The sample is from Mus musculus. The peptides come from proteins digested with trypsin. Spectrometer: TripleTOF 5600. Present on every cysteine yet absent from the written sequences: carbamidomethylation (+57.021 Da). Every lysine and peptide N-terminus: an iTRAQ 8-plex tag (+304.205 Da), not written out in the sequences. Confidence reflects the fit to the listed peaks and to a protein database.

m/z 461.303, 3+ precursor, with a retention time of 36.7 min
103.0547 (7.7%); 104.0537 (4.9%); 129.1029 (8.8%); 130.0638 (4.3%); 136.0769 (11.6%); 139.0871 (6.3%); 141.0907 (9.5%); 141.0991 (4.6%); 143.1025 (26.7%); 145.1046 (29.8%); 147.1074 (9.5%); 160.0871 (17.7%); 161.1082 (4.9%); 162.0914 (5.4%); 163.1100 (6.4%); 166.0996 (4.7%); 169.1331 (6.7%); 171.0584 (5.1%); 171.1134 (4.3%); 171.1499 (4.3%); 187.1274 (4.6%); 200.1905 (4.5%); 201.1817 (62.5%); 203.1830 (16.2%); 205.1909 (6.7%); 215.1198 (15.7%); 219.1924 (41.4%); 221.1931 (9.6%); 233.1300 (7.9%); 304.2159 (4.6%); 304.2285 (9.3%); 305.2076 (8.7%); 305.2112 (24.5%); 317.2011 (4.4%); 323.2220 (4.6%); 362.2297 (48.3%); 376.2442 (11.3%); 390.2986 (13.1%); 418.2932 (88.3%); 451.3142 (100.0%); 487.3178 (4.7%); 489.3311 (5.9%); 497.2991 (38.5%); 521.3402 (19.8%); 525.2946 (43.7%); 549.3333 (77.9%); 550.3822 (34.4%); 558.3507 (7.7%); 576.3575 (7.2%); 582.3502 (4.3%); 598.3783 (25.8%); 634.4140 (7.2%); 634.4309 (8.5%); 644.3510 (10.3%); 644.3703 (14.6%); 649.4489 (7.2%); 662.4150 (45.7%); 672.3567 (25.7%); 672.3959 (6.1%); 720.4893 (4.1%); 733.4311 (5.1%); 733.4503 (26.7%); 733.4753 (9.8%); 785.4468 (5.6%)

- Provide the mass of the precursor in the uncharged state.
  (m/z − 1.00728) × 3 = 1380.887 Da.

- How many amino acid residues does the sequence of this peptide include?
  A total of 7 residues.

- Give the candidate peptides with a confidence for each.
  LMLAVVK
Assignment confidence: 0.99

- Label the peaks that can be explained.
  451.3142	y1
418.2932	b1
549.3333	b2
662.4150	b3
550.3822	y2
733.4503	b4
305.2112	tag ion
521.3402	a2
390.2986	a1
649.4489	y3
104.0537	immonium M
720.4893	y4